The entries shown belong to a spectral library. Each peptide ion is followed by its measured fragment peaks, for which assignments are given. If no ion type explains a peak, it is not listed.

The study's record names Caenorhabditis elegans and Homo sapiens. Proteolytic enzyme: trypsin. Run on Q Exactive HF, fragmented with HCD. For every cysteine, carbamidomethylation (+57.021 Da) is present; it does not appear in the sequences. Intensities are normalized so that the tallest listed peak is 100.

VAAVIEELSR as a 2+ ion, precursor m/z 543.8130
84.045,11.7 (imm E-H2O)
86.097,95.5 (imm L/I)
143.118,70.6 (a2)
171.113,100.0 (b2)
175.119,15.0 (y1)
242.150,71.0 (b3)
313.224,13.3 (a4)
341.217,10.4 (b4)
375.236,7.3 (y3)
487.253,17.6 (y4-NH3)
504.278,19.3 (y4)
633.321,40.7 (y5)
746.406,65.8 (y6)
845.476,22.8 (y7)
916.511,36.1 (y8)
987.550,17.6 (y9)
Reliability: 0.99